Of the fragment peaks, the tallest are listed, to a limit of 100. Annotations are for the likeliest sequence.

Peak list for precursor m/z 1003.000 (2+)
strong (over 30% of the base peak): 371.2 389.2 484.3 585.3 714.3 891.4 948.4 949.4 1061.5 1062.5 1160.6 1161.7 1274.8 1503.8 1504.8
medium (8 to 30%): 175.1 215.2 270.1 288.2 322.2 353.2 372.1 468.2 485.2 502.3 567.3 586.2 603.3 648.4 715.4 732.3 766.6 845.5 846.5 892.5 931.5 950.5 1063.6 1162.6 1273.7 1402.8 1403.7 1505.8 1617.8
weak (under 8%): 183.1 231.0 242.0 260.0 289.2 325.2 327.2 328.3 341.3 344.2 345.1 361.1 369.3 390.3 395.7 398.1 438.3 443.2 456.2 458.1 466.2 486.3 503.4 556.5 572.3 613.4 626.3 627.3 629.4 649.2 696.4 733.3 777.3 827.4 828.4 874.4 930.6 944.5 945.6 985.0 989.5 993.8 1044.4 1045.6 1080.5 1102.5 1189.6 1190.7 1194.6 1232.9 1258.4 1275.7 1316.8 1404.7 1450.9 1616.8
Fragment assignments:
* 175.1 = y1 +R
* 322.2 = y2 +F
* 485.2 = y3 +Y
* 648.4 = y4 +Y
* 777.3 = y5 +E
* 891.4 = y6 +N
* 948.4 = y7 +G
* 1061.5 = y8 +I
* 1160.6 = y9 +V
* 1273.7 = y10 +L
* 1402.8 = y11 +E
* 1503.8 = y12 +T
* 288.2 = b3 +[+27.9949]-TSA
* 389.2 = b4 +T
* 502.3 = b5 +I
* 603.3 = b6 +T
* 732.3 = b7 +E
* 845.5 = b8 +L
* 944.5 = b9 +V
* 468.2 = y3-NH3
* 874.4 = y6-NH3
* 931.5 = y7-NH3
* 1044.4 = y8-NH3
* 270.1 = b3-H2O
* 371.2 = b4-H2O
* 484.3 = b5-H2O
* 585.3 = b6-H2O
* 714.3 = b7-H2O
* 827.4 = b8-H2O
* 372.1 = b4-H2O 13C
* 390.3 = b4 13C
* 486.3 = y3 13C
* 503.4 = b5 13C
* 586.2 = b6-H2O 13C
* 649.2 = y4 13C
* 715.4 = b7-H2O 13C
* 733.3 = b7 13C
* 846.5 = b8 13C
* 892.5 = y6 13C
* 949.4 = y7 13C
* 1062.5 = y8 13C
* 1161.7 = y9 13C
* 1403.7 = y11 13C
* 1504.8 = y12 13C
Best hit: [+27.9949]-TSATITELVIGNEYYFR (moderate)
Precursor neutral mass: 2003.985 Da

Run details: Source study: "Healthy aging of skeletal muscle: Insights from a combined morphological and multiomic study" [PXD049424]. Sample: Homo sapiens. The sample: material: skeletal muscle biopsy; clinical group: healthy (no neuromuscular disorder); extract: whole tissue protein lysate, tryptic digest. Cleavage enzyme: trypsin. Note that the data were acquired on Orbitrap Fusion Lumos with HCD fragmentation. The fragment scans are low resolution (about ±0.5 m/z).